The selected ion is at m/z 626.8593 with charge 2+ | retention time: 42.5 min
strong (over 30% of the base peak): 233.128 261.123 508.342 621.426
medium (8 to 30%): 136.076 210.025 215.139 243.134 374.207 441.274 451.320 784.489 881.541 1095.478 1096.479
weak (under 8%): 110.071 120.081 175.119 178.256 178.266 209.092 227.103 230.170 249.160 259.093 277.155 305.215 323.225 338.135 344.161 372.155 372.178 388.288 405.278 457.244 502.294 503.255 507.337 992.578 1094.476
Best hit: LEEPYLGK[TMTpro]
Conf.: 0.99
Alternatives: nothing close
Mods: a TMTpro tag on K8 | Formula: C52[13C]7H94N10[15N]2O17 | Theoretical neutral mass: 1251.7035 Da | Precursor mass error: +0.4 ppm | Cleavages seen: 6 of 7 | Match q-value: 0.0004 | Protein: Complement C3 (C3, P01027) | Location: 1202-1209 | Measured neutral mass: 1251.704 Da | Order not shown by the fragments: L1-E2
Fragment matches: y1 451.320, y2 508.342, y3 621.426, y4 784.489, y5 881.541, y5^2 441.274, b2 243.134, b3 372.178, y6-H2O 992.578, a2 215.139, internal EP-H2O 209.092, internal EP 227.103, internal PY-CO 233.128, internal YL-CO 249.160, internal EE 259.093, internal PY 261.123, internal YL 277.155, internal PYL 374.207, imm(Y) 136.076, cleaved tag 305.215

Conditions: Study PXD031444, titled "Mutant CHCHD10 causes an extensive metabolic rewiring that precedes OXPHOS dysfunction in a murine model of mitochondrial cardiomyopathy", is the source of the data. The sample under study is from Mus musculus. Experimental condition: material: heart. Proteins were subjected to digestion with trypsin. Fragmentation: HCD; instrument: Orbitrap Fusion Lumos.